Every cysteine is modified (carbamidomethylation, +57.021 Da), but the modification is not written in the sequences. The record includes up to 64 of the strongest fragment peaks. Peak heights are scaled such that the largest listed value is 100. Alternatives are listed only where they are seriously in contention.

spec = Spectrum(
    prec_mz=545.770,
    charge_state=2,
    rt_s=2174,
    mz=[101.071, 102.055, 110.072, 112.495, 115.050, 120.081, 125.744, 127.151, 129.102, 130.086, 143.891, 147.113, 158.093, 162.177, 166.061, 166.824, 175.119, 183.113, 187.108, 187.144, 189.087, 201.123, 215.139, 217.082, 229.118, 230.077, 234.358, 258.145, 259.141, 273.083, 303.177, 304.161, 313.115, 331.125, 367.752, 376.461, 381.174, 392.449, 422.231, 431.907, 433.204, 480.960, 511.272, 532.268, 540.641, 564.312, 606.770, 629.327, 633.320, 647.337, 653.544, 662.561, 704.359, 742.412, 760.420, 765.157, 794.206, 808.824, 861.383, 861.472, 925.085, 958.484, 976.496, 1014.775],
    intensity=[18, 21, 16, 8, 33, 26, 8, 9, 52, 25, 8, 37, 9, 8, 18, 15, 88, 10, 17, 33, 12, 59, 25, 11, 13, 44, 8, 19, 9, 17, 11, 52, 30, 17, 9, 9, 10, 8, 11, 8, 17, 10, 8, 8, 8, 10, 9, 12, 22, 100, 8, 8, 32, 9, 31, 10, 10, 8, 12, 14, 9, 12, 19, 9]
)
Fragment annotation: 175.119 -> y1 +R; 304.161 -> y2 +E; 433.204 -> y3 +E; 647.337 -> y5 +TL; 760.420 -> y6 +L; 861.472 -> y7 +T; 976.496 -> y8 +D; 115.050 -> b1 +[Carbamyl]-A; 230.077 -> b2 +D; 331.125 -> b3 +T; 158.093 -> y1-17; 629.327 -> y5-18; 742.412 -> y6-18; 422.231 -> y7-18^2; 958.484 -> y8-18; 313.115 -> b3-18; 187.144 -> TL-28 internal; 189.087 -> DT-28 internal; 215.139 -> TL internal; 217.082 -> DT internal; 102.055 -> imm E
Top candidate: [Carbamyl]-ADTLTLEER
Probability correct: 99%
Alternative assignments: n/a
Molecular formula: C44H75N13O19; From protein: Septin-9 (SEPTIN9, Q9UHD8); Precursor neutral mass: 1089.525 Da; Stretches of unproven order: T5-L6

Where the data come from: Sample species: Homo sapiens. Digestion was done with trypsin. Fragmentation method: HCD.